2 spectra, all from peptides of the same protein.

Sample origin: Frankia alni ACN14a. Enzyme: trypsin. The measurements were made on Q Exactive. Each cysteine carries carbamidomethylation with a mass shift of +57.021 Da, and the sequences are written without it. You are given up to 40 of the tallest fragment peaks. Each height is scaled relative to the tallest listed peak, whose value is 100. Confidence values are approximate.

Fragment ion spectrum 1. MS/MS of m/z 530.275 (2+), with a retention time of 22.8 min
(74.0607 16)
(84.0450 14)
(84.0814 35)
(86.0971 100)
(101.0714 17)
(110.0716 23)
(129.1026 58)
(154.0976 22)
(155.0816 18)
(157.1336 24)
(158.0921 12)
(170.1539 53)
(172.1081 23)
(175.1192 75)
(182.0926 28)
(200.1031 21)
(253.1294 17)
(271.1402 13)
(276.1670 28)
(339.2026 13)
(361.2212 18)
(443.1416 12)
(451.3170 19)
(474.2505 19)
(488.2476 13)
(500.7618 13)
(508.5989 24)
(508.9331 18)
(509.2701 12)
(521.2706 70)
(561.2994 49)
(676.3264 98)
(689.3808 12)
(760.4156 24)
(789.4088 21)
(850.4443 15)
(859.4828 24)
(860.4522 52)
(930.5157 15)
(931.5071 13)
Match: QAAIDAESVR
ID confidence: very high
Annotation:
- 84.05: Imm-E-H2O
- 86.10: Imm-L/I
- 101.07: a1
- 158.09: y1-NH3
- 172.11: a2
- 175.12: y1
- 182.09: b2-H2O
- 200.10: b2
- 253.13: b3-H2O
- 271.14: b3
- 361.22: y3
- 521.27: p-H2O²⁺
- 561.30: y5
- 676.33: y6
- 789.41: y7
- 860.45: y8

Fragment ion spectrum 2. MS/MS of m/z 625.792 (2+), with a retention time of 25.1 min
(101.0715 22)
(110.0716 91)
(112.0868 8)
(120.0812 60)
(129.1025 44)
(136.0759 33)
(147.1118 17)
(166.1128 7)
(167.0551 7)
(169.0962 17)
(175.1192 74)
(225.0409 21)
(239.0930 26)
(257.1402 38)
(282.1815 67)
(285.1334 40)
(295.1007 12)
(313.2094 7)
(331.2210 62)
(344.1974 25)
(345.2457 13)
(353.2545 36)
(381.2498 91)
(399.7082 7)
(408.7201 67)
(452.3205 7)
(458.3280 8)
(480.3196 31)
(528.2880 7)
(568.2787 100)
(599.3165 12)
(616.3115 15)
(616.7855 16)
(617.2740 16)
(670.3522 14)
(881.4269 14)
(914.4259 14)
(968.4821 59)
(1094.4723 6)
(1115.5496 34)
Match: DGFDEAAVDRR
ID confidence: very high
Annotation:
- 112.09: Imm-R-NH3
- 120.08: Imm-F
- 175.12: y1
- 313.21: y2-H2O
- 331.22: y2
- 344.20: y6²⁺
- 408.72: y7²⁺
- 528.29: y4-NH3
- 568.28: y10²⁺
- 616.79: p-H2O²⁺
- 617.27: p-NH3²⁺
- 914.43: y8-NH3

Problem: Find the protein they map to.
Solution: Oxidoreductase (FRAAL1259, Q0RRA0).

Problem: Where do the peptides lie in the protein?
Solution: QAAIDAESVR (63-72), DGFDEAAVDRR (307-317).

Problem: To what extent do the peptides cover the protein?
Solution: 21 of 431 residues; coverage 5%.